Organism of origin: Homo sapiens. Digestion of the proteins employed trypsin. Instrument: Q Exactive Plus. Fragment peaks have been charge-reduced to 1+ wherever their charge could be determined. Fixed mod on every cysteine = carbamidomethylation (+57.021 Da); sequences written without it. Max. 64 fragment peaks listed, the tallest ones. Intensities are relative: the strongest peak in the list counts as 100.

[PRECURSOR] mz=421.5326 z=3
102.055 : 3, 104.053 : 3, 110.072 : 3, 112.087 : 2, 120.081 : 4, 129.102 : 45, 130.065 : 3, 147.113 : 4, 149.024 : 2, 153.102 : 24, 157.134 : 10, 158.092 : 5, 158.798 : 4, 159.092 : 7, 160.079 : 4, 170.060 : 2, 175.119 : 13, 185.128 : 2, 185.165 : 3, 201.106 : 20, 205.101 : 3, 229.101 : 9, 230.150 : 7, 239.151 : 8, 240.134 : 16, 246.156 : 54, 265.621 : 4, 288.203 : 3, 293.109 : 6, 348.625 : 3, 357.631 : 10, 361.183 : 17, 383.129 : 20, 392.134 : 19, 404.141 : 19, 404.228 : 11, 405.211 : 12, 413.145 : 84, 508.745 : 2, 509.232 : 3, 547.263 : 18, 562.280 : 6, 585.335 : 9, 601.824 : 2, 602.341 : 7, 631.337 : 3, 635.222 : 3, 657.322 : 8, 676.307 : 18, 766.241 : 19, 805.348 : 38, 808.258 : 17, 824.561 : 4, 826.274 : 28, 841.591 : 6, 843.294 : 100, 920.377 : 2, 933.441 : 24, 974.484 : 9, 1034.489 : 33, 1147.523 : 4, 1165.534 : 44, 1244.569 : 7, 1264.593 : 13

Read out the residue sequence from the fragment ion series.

Precursor (3+) at m/z 421.5326: neutral mass 1261.576 Da.

y ladder (C-terminus first), start = water + proton (19.018):
y1 175.119: +156.101 = R
y2 246.156: +71.037 = A
y3 361.183: +115.027 = D
y4 547.263: +186.080 = W
y5 676.307: +129.044 = E
y6 805.348: +129.041 = E
y7 933.441: +128.093 = K
y8 1034.489: +101.048 = T
y9 1165.534: +131.045 = M
Between the last y ion and the whole peptide (MH+): 97.05 = P

The peptide in the match is PMTKEEWDAR, at 1261.576 Da by calculation.

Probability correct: 99%
Peak annotations: 102.06 is immonium E, 104.05 is immonium M, 112.09 is immonium R-NH3, 158.09 is y1-NH3+, 159.09 is immonium W, 175.12 is y1+, 201.11 is a2+, 229.10 is b2+, 246.16 is y2+, 265.62 is y4-NH3++, 361.18 is y3+, 508.75 is y8-H2O++, 509.23 is y8-NH3++, 547.26 is y4+, 676.31 is y5+, 805.35 is y6+, 933.44 is y7+, 1034.49 is y8+, 1147.52 is y9-H2O+, 1165.53 is y9+